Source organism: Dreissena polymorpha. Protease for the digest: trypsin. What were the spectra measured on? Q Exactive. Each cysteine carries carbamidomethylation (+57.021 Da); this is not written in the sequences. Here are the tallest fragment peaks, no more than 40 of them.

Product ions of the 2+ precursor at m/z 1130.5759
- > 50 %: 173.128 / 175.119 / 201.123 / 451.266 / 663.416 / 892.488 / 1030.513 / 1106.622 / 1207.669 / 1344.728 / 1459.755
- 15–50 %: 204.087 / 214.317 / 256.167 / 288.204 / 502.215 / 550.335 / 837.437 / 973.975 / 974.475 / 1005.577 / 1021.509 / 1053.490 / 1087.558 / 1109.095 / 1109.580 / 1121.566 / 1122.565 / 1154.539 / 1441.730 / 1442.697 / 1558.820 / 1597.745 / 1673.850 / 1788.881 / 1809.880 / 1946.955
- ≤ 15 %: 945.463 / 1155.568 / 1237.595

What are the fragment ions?
- 175.119: y1
- 288.204: y2
- 451.266: y3
- 550.335: y4
- 663.416: y5
- 892.488: y7
- 1005.577: y8
- 1106.622: y9
- 1207.669: y10
- 1344.728: y11
- 1459.755: y12
- 1558.820: y13
- 1673.850: y14
- 837.437: y14(2+)
- 1788.881: y15
- 945.463: y16(2+)
- 1946.955: y17
- 973.975: y17(2+)
- 1030.513: y18(2+)
- 201.123: b2
- 1053.490: b10
- 1154.539: b11
- 1597.745: b15
- 1809.880: b17
- 1441.730: y12-H2O
- 1021.509: y18-H2O(2+)
- 173.128: a2
- 1121.566: precursor-H2O(2+)
- 974.475: y17(2+) M+1

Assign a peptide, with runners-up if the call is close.
1. TVLGTDDVDHTTINDLVYLR, 0.99

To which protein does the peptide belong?
Cytochrome P450 20A1 (DPMN_065810, A0A9D3YXV1), residues 308 to 327.